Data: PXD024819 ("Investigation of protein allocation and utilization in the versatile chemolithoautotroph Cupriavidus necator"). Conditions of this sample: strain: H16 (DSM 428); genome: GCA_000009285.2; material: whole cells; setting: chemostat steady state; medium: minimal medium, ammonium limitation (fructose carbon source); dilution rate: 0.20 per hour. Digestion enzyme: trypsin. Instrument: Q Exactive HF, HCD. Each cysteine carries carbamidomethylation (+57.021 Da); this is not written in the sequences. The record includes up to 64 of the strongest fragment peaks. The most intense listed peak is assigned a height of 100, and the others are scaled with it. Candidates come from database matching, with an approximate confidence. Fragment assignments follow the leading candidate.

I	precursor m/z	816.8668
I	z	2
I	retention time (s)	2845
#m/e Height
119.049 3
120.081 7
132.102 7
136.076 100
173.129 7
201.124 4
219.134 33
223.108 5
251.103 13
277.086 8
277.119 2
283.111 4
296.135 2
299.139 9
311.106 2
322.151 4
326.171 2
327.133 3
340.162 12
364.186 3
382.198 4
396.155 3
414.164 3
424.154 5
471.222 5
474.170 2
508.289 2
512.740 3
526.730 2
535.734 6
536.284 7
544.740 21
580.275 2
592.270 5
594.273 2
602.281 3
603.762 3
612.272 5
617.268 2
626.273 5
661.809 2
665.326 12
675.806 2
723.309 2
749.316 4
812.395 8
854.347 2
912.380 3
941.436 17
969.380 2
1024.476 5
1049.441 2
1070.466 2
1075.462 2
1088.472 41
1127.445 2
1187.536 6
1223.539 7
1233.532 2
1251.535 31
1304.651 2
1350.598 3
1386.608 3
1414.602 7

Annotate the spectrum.
* 132.102 = y1
* 219.134 = y2
* 382.198 = y3
* 340.162 = b3
* 536.284 = b5
* 665.326 = b6
* 812.395 = b7
* 941.436 = b8
* 471.222 = b8^2+
* 1088.472 = b9
* 544.740 = b9^2+
* 1251.535 = b10
* 626.273 = b10^2+
* 1414.602 = b11
* 201.124 = y2-18
* 364.186 = y3-18
* 322.151 = b3-18
* 1024.476 = b9-64
* 1070.466 = b9-18
* 535.734 = b9-18^2+
* 1187.536 = b10-64
* 1233.532 = b10-18
* 617.268 = b10-18^2+
* 1350.598 = b11-64
* 508.289 = a5
* 1223.539 = a10
* 1386.608 = a11
* 223.108 = int. YS-28
* 251.103 = int. YS
* 277.086 = int. EM(+15.99)
* 277.119 = int. EF
* 283.111 = int. M(+15.99)Y-28
* 299.139 = int. YY-28
* 311.106 = int. M(+15.99)Y
* 326.171 = int. PVE
* 327.133 = int. YY
* 396.155 = int. YYS-18
* 414.164 = int. YYS
* 424.154 = int. FEM(+15.99)
* 474.170 = int. M(+15.99)YY
* 602.281 = int. PVEFE
* 749.316 = int. PVEFEM(+15.99)
* 120.081 = imm F
* 136.076 = imm Y

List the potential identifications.
TTHPVEFEM(+15.99)YYSL
Estimated confidence: 99%

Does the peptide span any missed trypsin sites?
Count: 0.